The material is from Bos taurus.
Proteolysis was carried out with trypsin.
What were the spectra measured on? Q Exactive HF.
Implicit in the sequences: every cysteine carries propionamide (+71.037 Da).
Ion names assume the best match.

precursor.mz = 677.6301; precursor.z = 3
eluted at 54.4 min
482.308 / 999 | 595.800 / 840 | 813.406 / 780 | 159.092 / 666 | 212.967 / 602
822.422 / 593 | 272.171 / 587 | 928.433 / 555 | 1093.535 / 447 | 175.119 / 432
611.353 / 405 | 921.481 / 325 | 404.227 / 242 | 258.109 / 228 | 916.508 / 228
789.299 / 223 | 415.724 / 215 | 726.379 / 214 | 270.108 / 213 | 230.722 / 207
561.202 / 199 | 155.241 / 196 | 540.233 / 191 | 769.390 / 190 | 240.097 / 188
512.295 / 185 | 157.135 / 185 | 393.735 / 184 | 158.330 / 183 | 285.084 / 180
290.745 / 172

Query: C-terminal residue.
R, arginine.

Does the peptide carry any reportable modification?
None.

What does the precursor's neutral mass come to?
2029.868 Da, from (m/z − 1.00728) × 3.

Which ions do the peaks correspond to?
175.119 y1 | 272.171 y2 | 482.308 y4 | 611.353 y5 | 726.379 y6 | 813.406 y7 | 928.433 y8 | 258.109 b3 | 561.202 b5 | 789.299 b7 | 240.097 b3-H2O | 159.092 W immonium

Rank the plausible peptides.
{"AADCEVEQWDSDEPIPR": 0.99}

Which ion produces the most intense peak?
m/z 482.308, ion y4, the last 4 residues (PIPR), charge 1+.

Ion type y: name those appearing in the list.
y1, y2, y4, y5, y6, y7 and y8.

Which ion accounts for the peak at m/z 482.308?
The signal at m/z 482.308 is annotated y4: the last 4 residues (PIPR), charge 1+.

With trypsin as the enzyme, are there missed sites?
None present.